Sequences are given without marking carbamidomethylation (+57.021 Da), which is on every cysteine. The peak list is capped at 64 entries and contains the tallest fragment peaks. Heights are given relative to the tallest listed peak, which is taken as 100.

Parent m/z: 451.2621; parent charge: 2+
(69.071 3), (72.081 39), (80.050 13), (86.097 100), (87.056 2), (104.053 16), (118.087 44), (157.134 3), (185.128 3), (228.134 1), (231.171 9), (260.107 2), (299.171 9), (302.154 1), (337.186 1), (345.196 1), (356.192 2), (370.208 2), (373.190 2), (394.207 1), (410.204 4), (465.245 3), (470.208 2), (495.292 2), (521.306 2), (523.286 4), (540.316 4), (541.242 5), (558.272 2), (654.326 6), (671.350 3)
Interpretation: IANLAGMIV (prob. 99%)
PTMs: none
Elemental formula: C40H72N10O11S
Calculated mass: 900.5103 Da
Precursor error: -0.7 ppm
Backbone bonds with an ion: 5 of 8
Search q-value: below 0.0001
Protein: Large ribosomal subunit protein uL14 (rpl14p, A0A060HD91)
Observed mass: 900.510 Da
Residues the ladder does not order: I1-A2, L4-G6
Annotated peaks: 72.081 = Imm-V, 86.097 = Imm-L/I, 87.056 = Imm-N, 104.053 = Imm-M, 118.087 = y1, 157.134 = a2, 185.128 = b2, 228.134 = int NL, 231.171 = y2, 260.107 = int AGM, 299.171 = b3, 302.154 = int GMI, 356.192 = int NLAG, 370.208 = int ANLA, 373.190 = int LAGM, 523.286 = b6-NH3, 540.316 = b6, 654.326 = b7-NH3, 671.350 = b7

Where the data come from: The biological source of the sample is Nitrososphaera viennensis EN76. Recorded for this sample: strain: EN76; material: cells; treatment: copper limitation (TETA chelator); time: 13 days; extract: TRIzol protein extract. Proteolysis was carried out with trypsin. Instrument of acquisition: Q Exactive Plus. Where isotope peaks gave a fragment's charge, it was converted to its singly charged m/z.